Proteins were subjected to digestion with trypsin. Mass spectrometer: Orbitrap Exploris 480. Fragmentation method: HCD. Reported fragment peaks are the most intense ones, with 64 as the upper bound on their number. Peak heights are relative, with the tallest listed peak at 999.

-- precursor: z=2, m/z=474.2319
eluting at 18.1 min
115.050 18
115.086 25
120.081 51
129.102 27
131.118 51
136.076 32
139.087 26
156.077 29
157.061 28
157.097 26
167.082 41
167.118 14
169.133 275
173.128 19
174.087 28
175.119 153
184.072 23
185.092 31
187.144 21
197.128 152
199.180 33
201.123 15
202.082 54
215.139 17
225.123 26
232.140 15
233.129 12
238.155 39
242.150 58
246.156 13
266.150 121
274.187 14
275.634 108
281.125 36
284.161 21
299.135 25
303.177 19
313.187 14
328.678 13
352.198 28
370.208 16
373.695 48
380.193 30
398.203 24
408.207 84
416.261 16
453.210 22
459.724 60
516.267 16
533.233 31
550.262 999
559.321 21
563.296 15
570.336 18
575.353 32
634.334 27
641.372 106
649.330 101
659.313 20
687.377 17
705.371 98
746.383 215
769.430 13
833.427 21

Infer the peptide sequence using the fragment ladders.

Given a precursor m/z of 474.2319 and a charge of 2+, the neutral mass equals 946.449 Da.

y-ion ladder, read starting at the C-terminus, from H2O plus a proton (19.018):
y1 175.119: +156.101 = R
y3 453.210: +278.091 = a gap that fits D + Y, or F + M, or M + M(+15.99) (order open)
y4 550.262: +97.052 = P
y5 649.330: +99.068 = V
y6 746.383: +97.053 = P
From the final y ion to the full peptide (MH+): 201.07 = a gap that fits N + S (order open)

b-ion series, N-terminus onward, starting at 1.007 (a proton):
b 115.050: +114.043 = a mass that would fit N, or G + G
b 202.082: +87.032 = S
b 299.135: +97.053 = P
b 398.203: +99.068 = V

Putting the steps together: <gap 114.043>SPVP<gap 278.091>R. This is not a full sequence.

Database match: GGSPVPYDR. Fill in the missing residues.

114.043 = GG (calculated 114.043)
278.091 = YD (calculated 278.090)
Calculated mass 946.451 Da; observed 946.449 Da.

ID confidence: 99%
Peaks accounted for: 115.050 is b2, 136.076 is immonium Y, 157.097 is internal SP-CO, 167.082 is internal SP-H2O, 169.133 is internal PV-CO, 174.087 is a3, 175.119 is y1, 184.072 is b3-H2O, 185.092 is internal SP, 197.128 is internal PV, 202.082 is b3, 266.150 is internal SPV-H2O, 275.634 is y4^2, 281.125 is b4-H2O, 284.161 is internal SPV, 299.135 is b4, 370.208 is a5, 373.695 is y6^2, 380.193 is b5-H2O, 398.203 is b5, 408.207 is y7-H2O^2, 453.210 is y3, 533.233 is y4-NH3, 550.262 is y4, 649.330 is y5, 746.383 is y6
Another precursor seems to contribute: IQAAM(ox)IAGR/2 at m/z 473.76, with 232.140 is y2, 242.150 is b2, 303.177 is y3, 313.187 is b3, 416.261 is y4, 563.296 is y5, 634.334 is y6, 705.371 is y7, 833.427 is y8